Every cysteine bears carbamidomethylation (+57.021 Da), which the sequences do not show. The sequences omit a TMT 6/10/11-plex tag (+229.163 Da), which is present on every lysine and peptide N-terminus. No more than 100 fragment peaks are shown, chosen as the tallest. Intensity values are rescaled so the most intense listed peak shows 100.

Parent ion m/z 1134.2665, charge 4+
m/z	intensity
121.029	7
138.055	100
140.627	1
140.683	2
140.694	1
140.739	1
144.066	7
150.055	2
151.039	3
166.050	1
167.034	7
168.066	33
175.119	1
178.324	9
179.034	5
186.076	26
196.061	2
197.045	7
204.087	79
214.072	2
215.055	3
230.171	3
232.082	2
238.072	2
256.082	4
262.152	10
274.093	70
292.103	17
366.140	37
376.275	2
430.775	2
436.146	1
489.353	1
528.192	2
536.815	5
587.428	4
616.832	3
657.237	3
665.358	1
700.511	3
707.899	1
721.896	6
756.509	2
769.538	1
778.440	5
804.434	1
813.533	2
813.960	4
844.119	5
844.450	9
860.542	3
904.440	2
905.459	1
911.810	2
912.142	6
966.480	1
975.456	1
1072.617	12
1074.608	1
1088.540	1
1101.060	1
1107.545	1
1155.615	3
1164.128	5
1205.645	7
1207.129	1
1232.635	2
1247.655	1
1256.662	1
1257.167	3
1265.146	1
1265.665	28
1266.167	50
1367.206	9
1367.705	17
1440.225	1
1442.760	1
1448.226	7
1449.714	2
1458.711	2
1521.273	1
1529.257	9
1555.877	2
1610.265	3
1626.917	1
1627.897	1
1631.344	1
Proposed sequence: KLCPDCPLLAPLN[Glycan:HexNAc4Hex5NeuAc2]DSR picked at isotope +2
P(correct): 90%
Lower-ranked matches: -
Elemental formula: C179[13C]8H309N31[15N]2O90S2
Calculated mass: 4531.0267 Da
Bonds covered: 11 of 15
Taxon: Bos taurus
Order not shown by the fragments: P4-D5, P11-D14
Peak labels:
ion	m/z
HexNAc fragment	138.06
HexNAc fragment	144.07
HexNAc-2H2O	168.07
y1	175.12
HexNAc-H2O	186.08
HexNAc	204.09
tag ion	230.17
y2	262.15
NeuAc-H2O	274.09
NeuAc	292.10
HexHexNAc	366.14
b3 2+	430.78
Hex2HexNAc	528.19
b5 2+	536.82
b1	587.43
b6 2+	616.83
HexHexNAcNeuAc	657.24
b7 2+	665.36
b2	700.51
b8 2+	721.90
b9 2+	778.44
b10 2+	813.96
Y1 3+	844.12
Y1 3+ 13C	844.45
b3	860.54
Y2 3+	911.81
Y2 3+ 13C	912.14
b5	1072.62
Y0 2+	1164.13
Y1 2+	1265.67
Y1 2+ 13C	1266.17
Y2 2+	1367.21
Y2 2+ 13C	1367.71
Y3 2+	1448.23
y13-H2O	1449.71
Y4 2+	1529.26
b9	1555.88
b10	1626.92

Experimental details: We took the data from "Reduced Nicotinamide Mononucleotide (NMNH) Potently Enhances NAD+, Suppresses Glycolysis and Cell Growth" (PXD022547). The sample is from Homo sapiens. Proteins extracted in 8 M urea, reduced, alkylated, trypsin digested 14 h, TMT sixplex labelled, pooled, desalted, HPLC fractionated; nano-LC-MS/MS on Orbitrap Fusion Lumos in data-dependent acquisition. Sample conditions: material: cultured cells. Proteolytic enzyme: trypsin. Acquisition: HCD on Orbitrap Fusion Lumos.